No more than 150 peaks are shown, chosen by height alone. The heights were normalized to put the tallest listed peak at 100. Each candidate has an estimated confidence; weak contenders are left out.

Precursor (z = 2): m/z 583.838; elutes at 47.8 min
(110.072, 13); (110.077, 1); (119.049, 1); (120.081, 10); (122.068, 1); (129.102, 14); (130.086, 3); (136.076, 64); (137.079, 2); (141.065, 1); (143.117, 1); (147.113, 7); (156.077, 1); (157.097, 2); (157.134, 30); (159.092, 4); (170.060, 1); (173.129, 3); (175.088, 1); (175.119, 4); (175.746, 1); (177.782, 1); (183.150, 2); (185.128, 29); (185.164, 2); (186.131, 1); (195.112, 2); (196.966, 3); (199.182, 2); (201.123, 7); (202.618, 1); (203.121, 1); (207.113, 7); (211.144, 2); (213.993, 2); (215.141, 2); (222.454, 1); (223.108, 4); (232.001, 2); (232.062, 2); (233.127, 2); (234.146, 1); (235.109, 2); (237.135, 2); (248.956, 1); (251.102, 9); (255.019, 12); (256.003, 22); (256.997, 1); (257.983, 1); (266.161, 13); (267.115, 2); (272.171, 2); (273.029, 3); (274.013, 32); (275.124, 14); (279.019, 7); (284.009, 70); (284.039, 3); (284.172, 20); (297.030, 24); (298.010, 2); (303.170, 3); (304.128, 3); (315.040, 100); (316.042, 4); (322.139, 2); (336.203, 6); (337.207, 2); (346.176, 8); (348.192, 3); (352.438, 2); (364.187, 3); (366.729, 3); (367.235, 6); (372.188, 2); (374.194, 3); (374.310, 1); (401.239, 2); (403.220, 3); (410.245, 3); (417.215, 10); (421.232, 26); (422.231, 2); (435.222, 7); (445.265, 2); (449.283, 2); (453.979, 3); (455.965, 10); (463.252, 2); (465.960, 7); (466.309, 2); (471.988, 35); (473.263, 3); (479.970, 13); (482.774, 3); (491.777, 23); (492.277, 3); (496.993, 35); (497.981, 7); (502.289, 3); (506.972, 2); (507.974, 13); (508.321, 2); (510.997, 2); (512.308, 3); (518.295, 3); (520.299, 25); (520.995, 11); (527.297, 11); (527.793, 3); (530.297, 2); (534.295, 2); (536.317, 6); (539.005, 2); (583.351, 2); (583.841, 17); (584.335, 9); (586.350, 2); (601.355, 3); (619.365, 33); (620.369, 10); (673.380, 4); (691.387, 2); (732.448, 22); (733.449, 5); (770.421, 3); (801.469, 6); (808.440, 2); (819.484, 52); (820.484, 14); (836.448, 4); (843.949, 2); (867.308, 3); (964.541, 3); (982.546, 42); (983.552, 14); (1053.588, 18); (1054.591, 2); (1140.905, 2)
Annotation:
  136.076 Imm-Y
  819.484 y7
  982.546 y8
  619.365 y5
  157.134 a2
  185.128 b2
  421.232 y3
  520.299 y4
  491.777 y8^2
  732.448 y6
  284.172 y2
  1053.588 y9
  583.841 p^2
  820.484 y7+i
  275.124 int(HH)
  983.552 y8+i
  129.102 y1-H2O
  110.072 Imm-H
  266.161 y2-H2O
  527.297 y9^2
  620.369 y5+i
  417.215 b4-H2O
  251.102 int(YS)
  346.176 int(YSI-H2O)
  207.113 int(AY-CO)
  435.222 b4
  201.123 int(SI)
  147.113 y1
  801.469 y7-H2O
  336.203 int(VVH)
  733.449 y6+i
  223.108 int(YS-CO)
  492.277 y8^2+i
  473.263 int(VVHH)
  130.086 y1-NH3
  410.245 y7^2
  173.129 int(SI-CO)
  403.220 y3-H2O
  348.192 b3
  366.729 y6^2
  518.295 y9-H2O^2
  374.194 int(VHH)
  964.541 y8-H2O
  482.774 y8-H2O^2
  502.289 y4-H2O
  304.128 int(AYS-H2O)
  364.187 int(YSI)
  322.139 int(AYS)
  137.079 Imm-Y+i
  463.252 int(YSIV)
  1054.591 y9+i
  530.297 b5-H2O
  235.109 int(AY)
  422.231 y3+i
  401.239 y7-H2O^2
  337.207 int(VVH)+i
  237.135 int(VH)
  186.131 b2+i
Best hit: IAYSIVVHHK
Confidence in the match: high, 99%
Close rivals: none in contention
Elemental formula: C55H87N15O13 | Theoretical neutral mass: 1165.6608 Da | Explained intensity: 53% | Protein: Beta-1,3-galactosyl-O-glycosyl-glycoprotein beta-1,6-N-acetylglucosaminyltransferase (GCNT1, Q02742) | Species: Homo sapiens | Neutral mass: 1165.661 Da

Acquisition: The biological source of the sample is Homo sapiens. Fragmentation mode: HCD.